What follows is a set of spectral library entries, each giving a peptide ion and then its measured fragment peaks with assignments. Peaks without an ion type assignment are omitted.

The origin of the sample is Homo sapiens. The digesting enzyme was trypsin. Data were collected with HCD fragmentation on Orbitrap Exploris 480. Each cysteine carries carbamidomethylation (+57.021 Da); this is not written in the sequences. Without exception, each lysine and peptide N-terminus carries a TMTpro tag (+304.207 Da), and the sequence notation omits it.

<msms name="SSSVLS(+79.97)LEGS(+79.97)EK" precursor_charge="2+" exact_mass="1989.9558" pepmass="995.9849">
<peaks>
<ion mz="305.215" intensity="714" annotation="cleaved tag"/>
<ion mz="392.248" intensity="409" annotation="b1"/>
<ion mz="451.320" intensity="938" annotation="y1"/>
<ion mz="479.280" intensity="212" annotation="b2"/>
<ion mz="548.299" intensity="117" annotation="b3-H2O"/>
<ion mz="562.353" intensity="116" annotation="y2-H2O"/>
<ion mz="566.311" intensity="607" annotation="b3"/>
<ion mz="580.363" intensity="463" annotation="y2"/>
<ion mz="637.382" intensity="335" annotation="a4"/>
<ion mz="647.367" intensity="209" annotation="b4-H2O"/>
<ion mz="649.384" intensity="200" annotation="y3-H3PO4"/>
<ion mz="665.379" intensity="1000" annotation="b4"/>
<ion mz="706.406" intensity="772" annotation="y4-H3PO4"/>
<ion mz="778.463" intensity="508" annotation="b5"/>
<ion mz="835.449" intensity="388" annotation="y5-H3PO4"/>
<ion mz="847.485" intensity="458" annotation="b6-H3PO4"/>
<ion mz="946.997" intensity="486" annotation="precursor-H3PO4++"/>
<ion mz="948.535" intensity="202" annotation="y6-H3PO4"/>
<ion mz="960.569" intensity="370" annotation="b7-H3PO4"/>
<ion mz="1089.612" intensity="467" annotation="b8-H3PO4"/>
<ion mz="1146.635" intensity="132" annotation="b9-H3PO4"/>
</peaks>
</msms>
Confidence: very high, 99%

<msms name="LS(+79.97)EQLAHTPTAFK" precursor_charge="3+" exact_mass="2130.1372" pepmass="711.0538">
<peaks>
<ion mz="110.071" intensity="1000" annotation="imm. H"/>
<ion mz="120.081" intensity="126" annotation="imm. F"/>
<ion mz="171.113" intensity="41" annotation="internal TP-CO"/>
<ion mz="181.098" intensity="48" annotation="internal TP-H2O"/>
<ion mz="181.109" intensity="59" annotation="internal AH-CO"/>
<ion mz="199.108" intensity="35" annotation="internal TP"/>
<ion mz="209.104" intensity="45" annotation="internal AH"/>
<ion mz="239.114" intensity="91" annotation="internal HT"/>
<ion mz="305.215" intensity="159" annotation="cleaved tag"/>
<ion mz="418.300" intensity="105" annotation="b1"/>
<ion mz="451.320" intensity="447" annotation="y1"/>
<ion mz="487.319" intensity="82" annotation="b2-H3PO4"/>
<ion mz="533.303" intensity="102" annotation="b7-H3PO4++"/>
<ion mz="544.316" intensity="72" annotation="y7-H2O++"/>
<ion mz="582.293" intensity="43" annotation="b7++"/>
<ion mz="583.830" intensity="101" annotation="b8-H3PO4++"/>
<ion mz="598.389" intensity="262" annotation="y2"/>
<ion mz="616.362" intensity="132" annotation="b3-H3PO4"/>
<ion mz="669.427" intensity="179" annotation="y3"/>
<ion mz="744.422" intensity="342" annotation="b4-H3PO4"/>
<ion mz="770.476" intensity="146" annotation="y4"/>
<ion mz="842.397" intensity="162" annotation="b4"/>
<ion mz="849.522" intensity="37" annotation="y5-H2O"/>
<ion mz="857.505" intensity="251" annotation="b5-H3PO4"/>
<ion mz="867.527" intensity="639" annotation="y5"/>
<ion mz="928.542" intensity="469" annotation="b6-H3PO4"/>
<ion mz="955.486" intensity="71" annotation="b5"/>
<ion mz="968.574" intensity="100" annotation="y6"/>
<ion mz="1026.520" intensity="107" annotation="b6"/>
<ion mz="1065.606" intensity="53" annotation="b7-H3PO4"/>
<ion mz="1105.633" intensity="35" annotation="y7"/>
</peaks>
</msms>
Confidence: very high, 99%

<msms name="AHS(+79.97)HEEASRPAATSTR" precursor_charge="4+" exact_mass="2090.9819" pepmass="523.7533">
<peaks>
<ion mz="110.071" intensity="814" annotation="imm. H"/>
<ion mz="112.087" intensity="111" annotation="imm. R-NH3"/>
<ion mz="158.092" intensity="83" annotation="y1-NH3"/>
<ion mz="175.119" intensity="263" annotation="y1"/>
<ion mz="257.159" intensity="62" annotation="b2++"/>
<ion mz="259.140" intensity="55" annotation="y2-NH3"/>
<ion mz="291.670" intensity="88" annotation="b3-H3PO4++"/>
<ion mz="348.257" intensity="87" annotation="a1"/>
<ion mz="352.191" intensity="89" annotation="y7++"/>
<ion mz="360.199" intensity="107" annotation="b4-H3PO4++"/>
<ion mz="376.252" intensity="470" annotation="b1"/>
<ion mz="424.721" intensity="125" annotation="b5-H3PO4++"/>
<ion mz="464.247" intensity="109" annotation="y4"/>
<ion mz="471.568" intensity="91" annotation="y13+++"/>
<ion mz="485.315" intensity="111" annotation="a2"/>
<ion mz="489.241" intensity="143" annotation="b6-H3PO4++"/>
<ion mz="499.259" intensity="1000" annotation="precursor-H3PO4++++"/>
<ion mz="499.509" intensity="709" annotation="precursor-H3PO4++++ iso1"/>
<ion mz="509.276" intensity="328" annotation="y10++"/>
<ion mz="513.311" intensity="196" annotation="b2"/>
<ion mz="535.283" intensity="214" annotation="y5"/>
<ion mz="564.792" intensity="98" annotation="y11-H2O++"/>
<ion mz="573.797" intensity="637" annotation="y11++"/>
<ion mz="582.332" intensity="173" annotation="b3-H3PO4"/>
<ion mz="606.320" intensity="95" annotation="y6"/>
<ion mz="629.313" intensity="204" annotation="y12-H2O++"/>
<ion mz="638.318" intensity="906" annotation="y12++"/>
<ion mz="703.374" intensity="739" annotation="y7"/>
<ion mz="706.847" intensity="249" annotation="y13++"/>
<ion mz="741.358" intensity="362" annotation="y14-H3PO4++"/>
<ion mz="809.888" intensity="262" annotation="y15-H3PO4++"/>
<ion mz="929.480" intensity="56" annotation="y9-NH3"/>
</peaks>
</msms>
Confidence: very high, 99%

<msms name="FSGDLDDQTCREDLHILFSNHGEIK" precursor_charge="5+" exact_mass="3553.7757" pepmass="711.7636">
<peaks>
<ion mz="110.071" intensity="1000" annotation="imm. H"/>
<ion mz="120.081" intensity="60" annotation="imm. F"/>
<ion mz="223.155" intensity="56" annotation="internal LH-CO"/>
<ion mz="251.150" intensity="99" annotation="internal LH"/>
<ion mz="305.215" intensity="36" annotation="cleaved tag"/>
<ion mz="364.234" intensity="29" annotation="internal LHI"/>
<ion mz="444.267" intensity="71" annotation="y5++"/>
<ion mz="451.320" intensity="316" annotation="y1"/>
<ion mz="452.283" intensity="79" annotation="b1"/>
<ion mz="501.290" intensity="22" annotation="y6++"/>
<ion mz="533.637" intensity="35" annotation="y11+++"/>
<ion mz="539.315" intensity="41" annotation="b2"/>
<ion mz="544.805" intensity="48" annotation="y7++"/>
<ion mz="564.404" intensity="212" annotation="y2"/>
<ion mz="596.337" intensity="44" annotation="b3"/>
<ion mz="609.828" intensity="25" annotation="y8-NH3++"/>
<ion mz="618.339" intensity="109" annotation="y8++"/>
<ion mz="666.369" intensity="66" annotation="y9-NH3++"/>
<ion mz="674.881" intensity="187" annotation="y9++"/>
<ion mz="693.446" intensity="96" annotation="y3"/>
<ion mz="698.655" intensity="170" annotation="b15+++"/>
<ion mz="722.911" intensity="36" annotation="y10-NH3++"/>
<ion mz="731.423" intensity="114" annotation="y10++"/>
<ion mz="736.350" intensity="44" annotation="b16+++"/>
<ion mz="750.468" intensity="310" annotation="y4"/>
<ion mz="774.045" intensity="38" annotation="b17+++"/>
<ion mz="824.447" intensity="32" annotation="b5"/>
<ion mz="887.526" intensity="39" annotation="y5"/>
<ion mz="890.093" intensity="31" annotation="b20+++"/>
<ion mz="913.400" intensity="39" annotation="b13-H2O++"/>
<ion mz="922.408" intensity="762" annotation="b13++"/>
<ion mz="939.474" intensity="95" annotation="b6"/>
<ion mz="969.941" intensity="29" annotation="b14-H2O++"/>
<ion mz="978.950" intensity="566" annotation="b14++"/>
<ion mz="1047.480" intensity="113" annotation="b15++"/>
<ion mz="1054.501" intensity="82" annotation="b7"/>
<ion mz="1088.604" intensity="20" annotation="y7"/>
</peaks>
</msms>
Confidence: very high, 99%